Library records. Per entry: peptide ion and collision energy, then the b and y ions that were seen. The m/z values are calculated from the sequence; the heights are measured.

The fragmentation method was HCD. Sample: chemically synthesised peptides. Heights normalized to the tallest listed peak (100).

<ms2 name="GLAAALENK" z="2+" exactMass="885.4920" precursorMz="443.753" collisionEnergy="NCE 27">
<peak_list>
<Peak mz="716.3937" intensity="100" assignment="y7"/>
<Peak mz="171.1128" intensity="70" assignment="b2"/>
<Peak mz="645.3566" intensity="59" assignment="y6"/>
<Peak mz="574.3195" intensity="55" assignment="y5"/>
<Peak mz="242.1499" intensity="36" assignment="b3"/>
<Peak mz="503.2824" intensity="23" assignment="y4"/>
<Peak mz="261.1557" intensity="22" assignment="y2"/>
<Peak mz="390.1983" intensity="12" assignment="y3"/>
<Peak mz="313.1870" intensity="7" assignment="b4"/>
<Peak mz="358.7005" intensity="4" assignment="y7++"/>
<Peak mz="384.2242" intensity="4" assignment="b5"/>
<Peak mz="147.1128" intensity="2" assignment="y1"/>
<Peak mz="323.1819" intensity="2" assignment="y6++"/>
<Peak mz="287.6634" intensity="2" assignment="y5++"/>
<Peak mz="415.2425" intensity="1" assignment="y8++"/>
<Peak mz="497.3082" intensity="1" assignment="b6"/>
</peak_list>
</ms2>

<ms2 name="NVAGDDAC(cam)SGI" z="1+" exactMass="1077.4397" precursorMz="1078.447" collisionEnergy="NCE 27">
<peak_list>
<Peak mz="865.3356" intensity="100" assignment="y9"/>
<Peak mz="436.1860" intensity="81" assignment="y4"/>
<Peak mz="794.2985" intensity="78" assignment="y8"/>
<Peak mz="803.2988" intensity="66" assignment="b8"/>
<Peak mz="643.2682" intensity="65" assignment="b7"/>
<Peak mz="214.1186" intensity="65" assignment="b2"/>
<Peak mz="572.2311" intensity="40" assignment="b6"/>
<Peak mz="457.2041" intensity="32" assignment="b5"/>
<Peak mz="285.1557" intensity="28" assignment="b3"/>
<Peak mz="947.3524" intensity="27" assignment="b10"/>
</peak_list>
</ms2>

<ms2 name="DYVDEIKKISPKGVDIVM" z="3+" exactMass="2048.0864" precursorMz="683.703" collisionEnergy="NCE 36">
<peak_list>
<Peak mz="150.0583" intensity="100" assignment="y1"/>
<Peak mz="279.0975" intensity="57" assignment="b2"/>
<Peak mz="900.9907" intensity="29" assignment="b16++"/>
<Peak mz="249.1267" intensity="27" assignment="y2"/>
<Peak mz="844.4487" intensity="27" assignment="b15++"/>
<Peak mz="622.2355" intensity="13" assignment="b5"/>
<Peak mz="378.1660" intensity="12" assignment="b3"/>
<Peak mz="493.1929" intensity="8" assignment="b4"/>
<Peak mz="786.9352" intensity="7" assignment="b14++"/>
<Peak mz="950.5250" intensity="5" assignment="b17++"/>
<Peak mz="708.8903" intensity="4" assignment="b12++"/>
<Peak mz="991.5095" intensity="4" assignment="b8"/>
<Peak mz="1104.5935" intensity="4" assignment="b9"/>
<Peak mz="735.3196" intensity="4" assignment="b6"/>
<Peak mz="1191.6256" intensity="3" assignment="b10"/>
<Peak mz="836.4711" intensity="3" assignment="y15++"/>
<Peak mz="737.4010" intensity="1" assignment="b13++"/>
<Peak mz="886.0053" intensity="1" assignment="y16++"/>
<Peak mz="858.4753" intensity="1" assignment="y8"/>
<Peak mz="863.4146" intensity="1" assignment="b7"/>
<Peak mz="945.5074" intensity="1" assignment="y9"/>
<Peak mz="714.4363" intensity="1" assignment="y13++"/>
<Peak mz="552.8004" intensity="1" assignment="b9++"/>
<Peak mz="1058.5914" intensity="1" assignment="y10"/>
</peak_list>
</ms2>

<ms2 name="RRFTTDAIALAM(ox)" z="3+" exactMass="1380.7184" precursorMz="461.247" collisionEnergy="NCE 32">
<peak_list>
<Peak mz="516.7829" intensity="100" assignment="b9++"/>
<Peak mz="166.0532" intensity="53" assignment="y1"/>
<Peak mz="389.2037" intensity="51" assignment="b6++"/>
<Peak mz="481.2643" intensity="48" assignment="b8++"/>
<Peak mz="573.3250" intensity="31" assignment="b10++"/>
<Peak mz="424.7223" intensity="30" assignment="b7++"/>
<Peak mz="237.0903" intensity="19" assignment="y2"/>
<Peak mz="608.8435" intensity="8" assignment="b11++"/>
<Peak mz="1032.5585" intensity="6" assignment="b9"/>
<Peak mz="848.4373" intensity="3" assignment="b7"/>
<Peak mz="961.5214" intensity="1" assignment="b8"/>
<Peak mz="777.4002" intensity="1" assignment="b6"/>
<Peak mz="350.1744" intensity="1" assignment="y3"/>
<Peak mz="313.2095" intensity="1" assignment="b2"/>
<Peak mz="281.1664" intensity="1" assignment="b4++"/>
</peak_list>
</ms2>

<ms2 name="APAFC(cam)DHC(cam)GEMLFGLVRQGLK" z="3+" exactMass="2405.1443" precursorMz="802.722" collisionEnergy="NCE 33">
<peak_list>
<Peak mz="870.5519" intensity="100" assignment="y8"/>
<Peak mz="1017.6204" intensity="95" assignment="y9"/>
<Peak mz="573.2106" intensity="57" assignment="b10++"/>
<Peak mz="169.0972" intensity="51" assignment="b2"/>
<Peak mz="1119.5344" intensity="40" assignment="y19++"/>
<Peak mz="638.7308" intensity="36" assignment="b11++"/>
<Peak mz="872.9529" intensity="34" assignment="y15++"/>
<Peak mz="1010.4817" intensity="34" assignment="y17++"/>
<Peak mz="509.3138" intensity="32" assignment="y9++"/>
<Peak mz="1084.0159" intensity="31" assignment="y18++"/>
<Peak mz="147.1128" intensity="27" assignment="y1"/>
<Peak mz="1130.7045" intensity="25" assignment="y10"/>
<Peak mz="240.1343" intensity="24" assignment="b3"/>
<Peak mz="700.4464" intensity="24" assignment="y6"/>
<Peak mz="1276.4543" intensity="19" assignment="b11"/>
<Peak mz="930.4664" intensity="18" assignment="y16++"/>
<Peak mz="1145.4139" intensity="17" assignment="b10"/>
<Peak mz="813.5305" intensity="17" assignment="y7"/>
<Peak mz="601.3780" intensity="15" assignment="y5"/>
<Peak mz="435.7796" intensity="14" assignment="y8++"/>
<Peak mz="804.4235" intensity="11" assignment="y14++"/>
<Peak mz="317.2183" intensity="11" assignment="y3"/>
<Peak mz="565.8558" intensity="10" assignment="y10++"/>
<Peak mz="1261.7449" intensity="10" assignment="y11"/>
<Peak mz="1073.9846" intensity="10" assignment="b19++"/>
<Peak mz="387.2027" intensity="9" assignment="b4"/>
<Peak mz="981.4446" intensity="5" assignment="b17++"/>
<Peak mz="1389.5385" intensity="5" assignment="b12"/>
<Peak mz="631.3761" intensity="5" assignment="y11++"/>
<Peak mz="799.3192" intensity="4" assignment="b7"/>
<Peak mz="1447.8090" intensity="4" assignment="y13"/>
<Peak mz="260.1969" intensity="4" assignment="y2"/>
<Peak mz="695.2729" intensity="4" assignment="b12++"/>
<Peak mz="407.2689" intensity="4" assignment="y7++"/>
</peak_list>
</ms2>

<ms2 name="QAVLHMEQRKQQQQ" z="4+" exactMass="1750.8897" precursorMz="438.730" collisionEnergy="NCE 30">
<peak_list>
<Peak mz="147.0764" intensity="100" assignment="y1"/>
<Peak mz="670.8281" intensity="75" assignment="y10++"/>
<Peak mz="602.2986" intensity="68" assignment="y9++"/>
<Peak mz="447.5544" intensity="62" assignment="y10+++"/>
<Peak mz="485.2491" intensity="57" assignment="y11+++"/>
<Peak mz="493.2613" intensity="40" assignment="b12+++"/>
<Peak mz="518.2719" intensity="32" assignment="y12+++"/>
<Peak mz="472.2570" intensity="31" assignment="y7++"/>
<Peak mz="535.9474" intensity="22" assignment="b13+++"/>
<Peak mz="536.7783" intensity="18" assignment="y8++"/>
<Peak mz="727.3701" intensity="17" assignment="y11++"/>
<Peak mz="541.9510" intensity="12" assignment="y13+++"/>
<Peak mz="739.3882" intensity="10" assignment="b12++"/>
<Peak mz="675.3589" intensity="8" assignment="b11++"/>
<Peak mz="450.5751" intensity="8" assignment="b11+++"/>
<Peak mz="408.2278" intensity="6" assignment="y6++"/>
<Peak mz="275.1350" intensity="5" assignment="y2"/>
<Peak mz="405.2024" intensity="5" assignment="b7++"/>
<Peak mz="407.8889" intensity="4" assignment="b10+++"/>
<Peak mz="299.1714" intensity="3" assignment="b3"/>
<Peak mz="200.1030" intensity="3" assignment="b2"/>
</peak_list>
</ms2>

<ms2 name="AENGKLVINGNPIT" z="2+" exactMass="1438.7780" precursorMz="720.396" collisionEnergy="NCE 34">
<peak_list>
<Peak mz="330.2024" intensity="100" assignment="y3"/>
<Peak mz="1110.5902" intensity="90" assignment="b11"/>
<Peak mz="712.3988" intensity="68" assignment="b7"/>
<Peak mz="825.4828" intensity="46" assignment="b8"/>
<Peak mz="613.3304" intensity="44" assignment="b6"/>
<Peak mz="201.0870" intensity="42" assignment="b2"/>
<Peak mz="996.5472" intensity="25" assignment="b10"/>
<Peak mz="500.2463" intensity="23" assignment="b5"/>
<Peak mz="120.0655" intensity="15" assignment="y1"/>
<Peak mz="604.3251" intensity="13" assignment="b12++"/>
<Peak mz="233.1496" intensity="13" assignment="y2"/>
<Peak mz="372.1514" intensity="12" assignment="b4"/>
<Peak mz="498.7773" intensity="12" assignment="b10++"/>
<Peak mz="555.7988" intensity="12" assignment="b11++"/>
<Peak mz="315.1299" intensity="11" assignment="b3"/>
<Peak mz="939.5258" intensity="9" assignment="b9"/>
<Peak mz="413.2451" intensity="8" assignment="b8++"/>
<Peak mz="470.2665" intensity="7" assignment="b9++"/>
<Peak mz="728.3937" intensity="4" assignment="y7"/>
<Peak mz="827.4622" intensity="2" assignment="y8"/>
</peak_list>
</ms2>

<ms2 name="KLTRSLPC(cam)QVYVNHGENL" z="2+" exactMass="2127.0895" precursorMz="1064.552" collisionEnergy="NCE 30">
<peak_list>
<Peak mz="941.9833" intensity="100" assignment="b16++"/>
<Peak mz="848.9512" intensity="91" assignment="b14++"/>
<Peak mz="569.2678" intensity="78" assignment="y5"/>
<Peak mz="999.0047" intensity="77" assignment="b17++"/>
<Peak mz="683.3107" intensity="74" assignment="y6"/>
<Peak mz="699.4512" intensity="72" assignment="b6"/>
<Peak mz="877.4620" intensity="62" assignment="b15++"/>
<Peak mz="945.4424" intensity="42" assignment="y8"/>
<Peak mz="1183.6616" intensity="40" assignment="b10"/>
<Peak mz="1445.7933" intensity="30" assignment="b12"/>
<Peak mz="782.3792" intensity="28" assignment="y7"/>
<Peak mz="780.4218" intensity="18" assignment="b13++"/>
<Peak mz="1346.7250" intensity="17" assignment="b11"/>
<Peak mz="723.4003" intensity="15" assignment="b12++"/>
<Peak mz="592.3344" intensity="14" assignment="b10++"/>
<Peak mz="1429.6528" intensity="14" assignment="y12"/>
<Peak mz="499.3351" intensity="14" assignment="b4"/>
<Peak mz="673.8661" intensity="14" assignment="b11++"/>
<Peak mz="1084.5931" intensity="13" assignment="b9"/>
<Peak mz="586.3671" intensity="11" assignment="b5"/>
<Peak mz="1000.5046" intensity="10" assignment="y17++"/>
<Peak mz="943.9625" intensity="10" assignment="y16++"/>
<Peak mz="1044.5109" intensity="8" assignment="y9"/>
<Peak mz="1559.8363" intensity="8" assignment="b13"/>
<Peak mz="246.1448" intensity="7" assignment="y2"/>
<Peak mz="542.8002" intensity="7" assignment="b9++"/>
<Peak mz="956.5346" intensity="6" assignment="b8"/>
<Peak mz="432.2089" intensity="6" assignment="y4"/>
<Peak mz="796.5040" intensity="4" assignment="b7"/>
<Peak mz="1172.5695" intensity="3" assignment="y10"/>
</peak_list>
</ms2>